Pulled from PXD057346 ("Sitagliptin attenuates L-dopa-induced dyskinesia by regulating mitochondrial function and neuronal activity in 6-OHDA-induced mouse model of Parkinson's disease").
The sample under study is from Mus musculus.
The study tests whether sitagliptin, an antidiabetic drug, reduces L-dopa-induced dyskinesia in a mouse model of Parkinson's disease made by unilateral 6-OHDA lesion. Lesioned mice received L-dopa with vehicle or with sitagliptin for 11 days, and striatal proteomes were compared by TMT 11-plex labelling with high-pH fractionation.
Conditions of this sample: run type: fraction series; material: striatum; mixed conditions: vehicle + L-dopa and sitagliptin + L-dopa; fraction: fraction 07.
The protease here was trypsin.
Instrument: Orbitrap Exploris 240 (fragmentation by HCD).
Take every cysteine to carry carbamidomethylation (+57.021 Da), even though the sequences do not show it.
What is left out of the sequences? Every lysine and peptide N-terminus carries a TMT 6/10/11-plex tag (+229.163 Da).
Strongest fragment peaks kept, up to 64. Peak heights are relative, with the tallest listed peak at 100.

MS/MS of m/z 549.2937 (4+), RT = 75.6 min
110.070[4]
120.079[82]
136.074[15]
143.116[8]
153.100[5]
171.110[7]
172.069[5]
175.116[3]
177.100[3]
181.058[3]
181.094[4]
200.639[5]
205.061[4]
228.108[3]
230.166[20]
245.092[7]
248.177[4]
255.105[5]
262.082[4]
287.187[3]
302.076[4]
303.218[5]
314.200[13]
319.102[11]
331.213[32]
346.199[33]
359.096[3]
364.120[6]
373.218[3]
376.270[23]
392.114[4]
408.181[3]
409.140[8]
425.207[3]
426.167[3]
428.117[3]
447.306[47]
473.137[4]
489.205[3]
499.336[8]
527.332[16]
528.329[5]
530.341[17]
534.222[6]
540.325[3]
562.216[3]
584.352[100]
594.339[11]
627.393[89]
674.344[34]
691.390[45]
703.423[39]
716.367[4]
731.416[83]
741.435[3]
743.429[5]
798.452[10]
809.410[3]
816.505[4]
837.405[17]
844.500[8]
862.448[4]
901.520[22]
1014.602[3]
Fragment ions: y1+ +K (376.270) | y2+ +A (447.306) | y3+ +M(+15.99) (594.339) | y4+ +P (691.390) | y4++ (346.199) | y6+ +GN (862.448) | b1+ +T (331.213) | b3+ +PV (527.332) | b4+ +G (584.352) | b5+ +F (731.416) | b6+ +I (844.500) | b7+ +G (901.520) | b8+ +L (1014.602) | y3-CH4SO+ (530.341) | y4-CH4SO+ (627.393) | y4-CH4SO++ (314.200) | y5-CH4SO+ (741.435) | y6-CH4SO+ (798.452) | a1+ (303.218) | a3+ (499.336) | a5+ (703.423) | a6+ (816.505) | internal IG-CO (143.116) | internal IG (171.110) | internal GN (172.069) | internal M(+15.99)G (205.061) | internal PM(+15.99) (245.092) | internal NM(+15.99) (262.082) | internal GNM(+15.99) (319.102) | immonium F (120.079) | tag ion (230.166)
Sequences that fit:
  TPVGFIGLGNM(+15.99)GNPM(+15.99)AK - 99%
Modified residues: oxidation on M11 and oxidation on M15 | Calculated mass: 2193.1692 Da | Mass error: -10.7 ppm | Intensity explained: 81% | Bonds covered: 12 of 16 | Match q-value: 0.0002 | Source protein: 3-hydroxyisobutyrate dehydrogenase, mitochondrial (Hibadh, Q99L13) | Protein positions: 39-55 | Order taken from the database: P2-V3, G9-M11, G12-N13